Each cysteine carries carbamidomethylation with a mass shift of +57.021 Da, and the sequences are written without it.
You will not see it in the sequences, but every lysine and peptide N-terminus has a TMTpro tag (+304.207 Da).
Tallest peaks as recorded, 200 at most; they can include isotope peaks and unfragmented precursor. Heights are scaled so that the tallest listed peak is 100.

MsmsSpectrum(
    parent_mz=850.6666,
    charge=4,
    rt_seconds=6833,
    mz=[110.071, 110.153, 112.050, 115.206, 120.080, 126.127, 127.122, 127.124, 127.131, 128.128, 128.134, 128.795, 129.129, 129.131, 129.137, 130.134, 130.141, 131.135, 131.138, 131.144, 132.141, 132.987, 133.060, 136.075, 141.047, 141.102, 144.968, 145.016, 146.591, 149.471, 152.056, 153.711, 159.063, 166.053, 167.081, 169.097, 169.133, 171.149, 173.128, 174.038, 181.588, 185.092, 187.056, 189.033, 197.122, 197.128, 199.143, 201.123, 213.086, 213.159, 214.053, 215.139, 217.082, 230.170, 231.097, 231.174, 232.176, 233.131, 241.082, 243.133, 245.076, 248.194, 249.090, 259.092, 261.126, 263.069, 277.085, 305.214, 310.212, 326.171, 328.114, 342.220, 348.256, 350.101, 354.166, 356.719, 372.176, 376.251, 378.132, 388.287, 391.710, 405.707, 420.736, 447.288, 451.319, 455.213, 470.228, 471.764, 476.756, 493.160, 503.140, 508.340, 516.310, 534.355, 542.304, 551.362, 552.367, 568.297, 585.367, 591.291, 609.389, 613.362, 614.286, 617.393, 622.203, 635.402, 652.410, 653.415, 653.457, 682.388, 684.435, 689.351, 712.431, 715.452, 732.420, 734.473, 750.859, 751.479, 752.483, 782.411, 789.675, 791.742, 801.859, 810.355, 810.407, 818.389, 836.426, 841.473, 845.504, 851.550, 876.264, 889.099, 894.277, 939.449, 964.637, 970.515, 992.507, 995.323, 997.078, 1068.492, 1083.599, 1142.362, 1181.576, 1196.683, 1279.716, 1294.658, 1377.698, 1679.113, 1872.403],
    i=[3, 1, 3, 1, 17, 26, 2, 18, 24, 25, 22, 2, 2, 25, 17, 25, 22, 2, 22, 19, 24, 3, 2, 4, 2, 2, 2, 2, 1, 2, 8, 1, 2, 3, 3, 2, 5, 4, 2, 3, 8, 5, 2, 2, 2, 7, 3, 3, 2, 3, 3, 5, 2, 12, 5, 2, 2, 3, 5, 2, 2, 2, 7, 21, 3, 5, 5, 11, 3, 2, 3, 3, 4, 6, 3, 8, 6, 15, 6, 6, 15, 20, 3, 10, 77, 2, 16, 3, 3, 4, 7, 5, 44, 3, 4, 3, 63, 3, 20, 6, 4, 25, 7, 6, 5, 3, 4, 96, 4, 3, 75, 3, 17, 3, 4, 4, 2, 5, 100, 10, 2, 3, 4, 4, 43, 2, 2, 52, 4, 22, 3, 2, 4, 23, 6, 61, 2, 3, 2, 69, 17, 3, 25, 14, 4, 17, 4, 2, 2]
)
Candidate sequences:
* AAS(ph)PVEELLTM(ox)EDEGNSDM(ox)LVVTTK - 99%
Modifications: phosphorylation on S3, oxidation on M11 and oxidation on M19 | Elemental formula: C128[13C]14H238N29[15N]4O55PS2 | Calculated mass: 3398.6371 Da | Precursor error: +0.1 ppm | Backbone bonds with an ion: 13 of 24 | Organism: Mus musculus | Measured neutral mass: 3398.637 Da
Explained peaks: 126.127: reporter; 127.122: reporter; 127.124: reporter; 127.131: reporter; 128.128: reporter; 128.134: reporter; 129.129: reporter; 129.131: reporter; 129.137: reporter; 130.134: reporter; 130.141: reporter; 131.135: reporter; 131.138: reporter; 131.144: reporter; 132.141: reporter; 169.133: int PV-CO; 171.149: int VV-CO; 173.128: int VT-CO; 197.128: int PV; 199.143: int VV; 201.123: int VT; 213.159: int LV; 215.139: int LT; 217.082: int ED-CO; 231.097: int EE-CO; 233.131: int M(ox)L-CO; 241.082: int EE-H2O; 243.133: int EL; 245.076: int ED; 249.090: int TM(ox); 259.092: int EE; 261.126: int M(ox)L; 263.069: int DM(ox); 277.085: int M(ox)E; 305.214: whole tag; 326.171: int PVE; 348.256: a1; 350.101: int SDM(ox); 354.166: int EEL-H2O; 372.176: int EEL; 376.251: b1; 378.132: int TM(ox)E; 447.288: b2; 451.319: y1; 455.213: int PVEE; 493.160: int TM(ox)ED; 516.310: b3-H3PO4; 534.355: y2-H2O; 552.367: y2; 568.297: int PVEEL; 613.362: b4-H3PO4; 614.286: b3; 635.402: y3-H2O; 653.415: y3; 712.431: b5-H3PO4; 734.473: y4-H2O; 752.483: y4; 782.411: a5; 810.407: b5; 841.473: b6-H3PO4; 939.449: b6; 964.637: y6; 970.515: b7-H3PO4; 1068.492: b7; 1083.599: b8-H3PO4; 1181.576: b8; 1196.683: b9-H3PO4; 1294.658: b9; 1377.698: b10-H2O

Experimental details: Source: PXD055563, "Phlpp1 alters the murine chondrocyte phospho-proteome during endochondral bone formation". Species sampled: Mus musculus. The sample: material: chondrocytes; extract: phosphopeptide enriched (Fe-NTA); fraction: 02. Digestion protease: trypsin. Spectrometer: Orbitrap Fusion Lumos.